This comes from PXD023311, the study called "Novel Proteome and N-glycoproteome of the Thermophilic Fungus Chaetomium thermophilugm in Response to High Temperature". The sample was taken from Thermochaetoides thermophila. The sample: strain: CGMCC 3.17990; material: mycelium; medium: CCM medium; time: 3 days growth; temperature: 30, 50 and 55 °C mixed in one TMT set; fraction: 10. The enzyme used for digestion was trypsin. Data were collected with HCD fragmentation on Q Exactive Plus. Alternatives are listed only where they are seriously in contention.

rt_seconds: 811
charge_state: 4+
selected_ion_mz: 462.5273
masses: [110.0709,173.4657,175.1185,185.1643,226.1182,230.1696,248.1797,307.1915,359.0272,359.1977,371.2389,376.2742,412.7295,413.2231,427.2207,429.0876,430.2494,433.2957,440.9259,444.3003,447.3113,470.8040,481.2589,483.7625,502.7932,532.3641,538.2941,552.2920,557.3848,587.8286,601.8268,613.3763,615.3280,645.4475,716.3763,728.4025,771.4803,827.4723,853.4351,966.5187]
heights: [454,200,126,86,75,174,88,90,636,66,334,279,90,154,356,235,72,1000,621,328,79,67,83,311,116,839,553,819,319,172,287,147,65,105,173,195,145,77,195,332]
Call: (+229.16)-AEGQTHLHVIVGK(+229.16), 0.99
Mods: a TMT 6/10/11-plex tag on the N-terminus and a TMT 6/10/11-plex tag on K13; Molecular formula: C77[13C]8H141N21[15N]2O22; Calculated mass: 1846.0831 Da; Precursor error: -1.6 ppm; Intensity explained: 52%; Species: Chaetomium thermophilum; Order not fixed by the main ion series: A1-E2, G3-Q4
Peak identities:
433.2957	y2
532.3641	y3
552.2920	b8++
110.0709	Imm-H
427.2207	b6++
966.5187	b7
483.7625	b7++
601.8268	b9++
376.2742	y1
853.4351	b6
230.1696	cleaved tag
716.3763	b5
645.4475	y4
430.2494	b2
615.3280	b4